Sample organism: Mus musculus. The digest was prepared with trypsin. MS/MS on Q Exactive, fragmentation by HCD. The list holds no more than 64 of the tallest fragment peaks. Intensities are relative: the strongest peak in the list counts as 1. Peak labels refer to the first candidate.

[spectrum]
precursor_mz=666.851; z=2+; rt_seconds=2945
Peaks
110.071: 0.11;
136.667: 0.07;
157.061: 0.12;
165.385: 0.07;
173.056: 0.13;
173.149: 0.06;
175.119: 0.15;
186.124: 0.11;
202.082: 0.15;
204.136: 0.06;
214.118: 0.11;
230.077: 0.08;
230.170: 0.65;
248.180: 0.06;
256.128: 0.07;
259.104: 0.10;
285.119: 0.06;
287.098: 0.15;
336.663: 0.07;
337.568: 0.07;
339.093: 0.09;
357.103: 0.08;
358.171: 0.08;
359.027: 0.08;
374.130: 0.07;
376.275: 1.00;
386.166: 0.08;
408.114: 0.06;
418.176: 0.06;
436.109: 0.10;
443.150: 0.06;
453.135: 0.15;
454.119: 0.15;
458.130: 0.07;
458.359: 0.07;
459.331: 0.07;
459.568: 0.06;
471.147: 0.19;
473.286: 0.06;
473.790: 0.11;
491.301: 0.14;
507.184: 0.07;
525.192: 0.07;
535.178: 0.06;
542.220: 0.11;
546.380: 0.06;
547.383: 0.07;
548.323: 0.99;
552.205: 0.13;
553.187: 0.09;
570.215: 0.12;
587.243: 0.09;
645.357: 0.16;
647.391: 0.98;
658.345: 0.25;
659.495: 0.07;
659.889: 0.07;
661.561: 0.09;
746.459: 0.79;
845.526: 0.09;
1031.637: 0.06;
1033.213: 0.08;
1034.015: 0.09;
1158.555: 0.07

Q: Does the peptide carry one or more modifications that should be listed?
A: Yes. On the peptide: a TMT 6/10/11-plex tag on K11.

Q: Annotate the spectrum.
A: 376.275 is y1 | 491.301 is y2 | 548.323 is y3 | 647.391 is y4 | 746.459 is y5 | 845.526 is y6 | 202.082 is b2 | 259.104 is b3 | 374.130 is b4 | 587.243 is b6 | 473.286 is y2-18 | 357.103 is b4-17 | 471.147 is b5-17 | 570.215 is b6-17 | 173.056 is GD internal | 186.124 is NV-28 internal | 214.118 is NV internal | 230.077 is DN internal | 287.098 is NGD internal | 386.166 is GDNV internal | 230.170 is tag ion

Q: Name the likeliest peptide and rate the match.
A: SNGDNVVVGDK[TMT6plex]
Confidence in the match: firm

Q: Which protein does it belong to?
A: Inositol 1,4,5-trisphosphate-gated calcium channel ITPR3 (Itpr3, P70227), residues 172 to 182.